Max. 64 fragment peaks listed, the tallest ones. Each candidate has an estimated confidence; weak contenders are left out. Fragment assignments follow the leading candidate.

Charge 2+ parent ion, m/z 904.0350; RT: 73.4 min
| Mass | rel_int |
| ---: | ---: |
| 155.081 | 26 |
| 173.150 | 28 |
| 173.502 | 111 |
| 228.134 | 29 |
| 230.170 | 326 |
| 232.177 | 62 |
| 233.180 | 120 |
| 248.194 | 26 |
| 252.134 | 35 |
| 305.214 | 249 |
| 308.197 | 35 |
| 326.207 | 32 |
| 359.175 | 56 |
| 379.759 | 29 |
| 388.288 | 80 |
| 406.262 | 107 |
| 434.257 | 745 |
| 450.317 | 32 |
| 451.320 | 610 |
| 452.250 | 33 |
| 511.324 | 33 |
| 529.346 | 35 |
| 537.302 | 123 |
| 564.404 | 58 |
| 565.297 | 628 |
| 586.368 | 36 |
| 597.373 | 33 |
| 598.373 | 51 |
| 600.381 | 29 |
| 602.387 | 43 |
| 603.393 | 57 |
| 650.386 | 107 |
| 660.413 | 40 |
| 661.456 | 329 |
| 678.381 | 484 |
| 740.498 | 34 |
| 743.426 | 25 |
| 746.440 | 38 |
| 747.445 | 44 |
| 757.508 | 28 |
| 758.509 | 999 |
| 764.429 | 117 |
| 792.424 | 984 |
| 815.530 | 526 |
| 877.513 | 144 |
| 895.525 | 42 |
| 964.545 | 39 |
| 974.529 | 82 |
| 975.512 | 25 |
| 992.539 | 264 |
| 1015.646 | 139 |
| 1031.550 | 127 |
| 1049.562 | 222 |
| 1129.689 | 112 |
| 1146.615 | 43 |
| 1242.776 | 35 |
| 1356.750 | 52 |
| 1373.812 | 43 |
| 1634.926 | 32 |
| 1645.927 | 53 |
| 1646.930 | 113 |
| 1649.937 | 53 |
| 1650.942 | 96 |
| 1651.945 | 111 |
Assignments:
155.081: int. GP
228.134: int. LN
252.134: int. GPP
305.214: intact tag
308.197: int. PPL
359.175: int. MLN
406.262: a_1
434.257: b_1
451.320: y_1
537.302: a_2
564.404: y_2
565.297: b_2
650.386: a_3
661.456: y_3
678.381: b_3
740.498: y_4-H2O
758.509: y_4
764.429: a_4
792.424: b_4
815.530: y_5
895.525: p-NH3²⁺
964.545: a_6
974.529: b_6-H2O
975.512: b_6-NH3
992.539: b_6
1015.646: y_7
1031.550: b_7-H2O
1049.562: b_7
1129.689: y_8
1146.615: b_8
1242.776: y_9
1356.750: b_10
1373.812: y_10
Top hit: (+304.21)-EMLNISGPPLK(+304.21) (99%)
Calculated mass: 1806.0570 Da
Mass error: -0.9 ppm
Source protein: Cytosol aminopeptidase (Lap3, Q68FS4)
Position in protein: 69-79
Order not shown by the fragments: I5-S6

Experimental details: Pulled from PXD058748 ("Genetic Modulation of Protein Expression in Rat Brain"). Species: Rattus norvegicus. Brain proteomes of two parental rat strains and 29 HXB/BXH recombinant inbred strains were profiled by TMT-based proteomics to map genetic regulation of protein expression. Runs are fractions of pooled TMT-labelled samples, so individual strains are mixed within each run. Conditions of this sample: material: whole brain. Protease: trypsin. Instrument and fragmentation method: Orbitrap Fusion, HCD.